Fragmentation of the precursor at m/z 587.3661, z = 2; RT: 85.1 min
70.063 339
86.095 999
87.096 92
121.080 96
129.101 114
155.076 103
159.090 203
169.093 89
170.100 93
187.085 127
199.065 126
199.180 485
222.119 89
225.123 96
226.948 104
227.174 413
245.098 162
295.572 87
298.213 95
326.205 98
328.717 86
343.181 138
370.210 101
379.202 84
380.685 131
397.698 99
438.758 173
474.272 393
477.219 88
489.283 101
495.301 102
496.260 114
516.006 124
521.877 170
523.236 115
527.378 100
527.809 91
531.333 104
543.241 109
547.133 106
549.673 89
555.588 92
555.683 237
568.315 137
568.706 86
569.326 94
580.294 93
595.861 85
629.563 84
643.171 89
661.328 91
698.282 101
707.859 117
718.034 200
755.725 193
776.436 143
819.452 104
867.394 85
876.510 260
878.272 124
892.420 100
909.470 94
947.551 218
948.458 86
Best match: unassigned

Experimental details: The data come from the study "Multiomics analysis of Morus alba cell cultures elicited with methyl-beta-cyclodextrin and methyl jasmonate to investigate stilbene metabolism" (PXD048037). Taxonomy: Morus alba. Recorded for this sample: material: suspension culture cells; extract: total protein, phenol extraction, tryptic digest. Enzymatic digestion was performed using trypsin. The instrument was 6550 iFunnel Q-TOF LC/MS, and the fragmentation method was CID.